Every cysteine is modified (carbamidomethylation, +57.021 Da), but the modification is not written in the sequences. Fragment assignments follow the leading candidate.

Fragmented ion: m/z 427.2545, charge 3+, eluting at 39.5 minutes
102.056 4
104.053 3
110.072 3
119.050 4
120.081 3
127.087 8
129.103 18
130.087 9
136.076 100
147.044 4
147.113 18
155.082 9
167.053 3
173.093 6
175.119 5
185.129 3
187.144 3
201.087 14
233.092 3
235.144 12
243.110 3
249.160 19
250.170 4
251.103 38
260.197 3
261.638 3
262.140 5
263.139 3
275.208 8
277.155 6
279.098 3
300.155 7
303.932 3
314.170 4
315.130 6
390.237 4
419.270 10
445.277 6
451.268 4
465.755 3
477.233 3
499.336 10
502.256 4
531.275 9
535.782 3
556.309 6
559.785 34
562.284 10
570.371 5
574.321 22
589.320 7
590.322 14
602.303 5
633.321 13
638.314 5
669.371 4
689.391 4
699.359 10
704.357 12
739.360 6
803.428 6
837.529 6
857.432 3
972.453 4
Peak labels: 175.119 is y1, 499.336 is y4, 250.170 is y4(2+), 570.371 is y5, 837.529 is y8, 419.270 is y8(2+)
Potential peptides:
1) LNQSPGLAPVKR - 90%
PTMs: none; Calculated monoisotopic mass: 1278.7408 Da; Bond coverage: 4 of 11; Species: Mus musculus; Order not shown by the fragments: L1-S4, P5-L7, P9-K11
Probably co-isolated: YLAEVAAGDDKK (3+), giving 147.113 is y1, 275.208 is y2, 277.155 is b2, 390.237 is y3, 477.233 is b4, 562.284 is y5, 633.321 is y6, 704.357 is y7, 803.428 is y8

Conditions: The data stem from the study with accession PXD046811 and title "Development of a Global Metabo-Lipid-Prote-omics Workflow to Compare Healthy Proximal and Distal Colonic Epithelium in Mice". Sampled organism(s): Mus musculus. Recorded for this sample: genotype: wild type; health: healthy. The proteins were cleaved with trypsin. Acquisition: HCD on Q Exactive HF-X.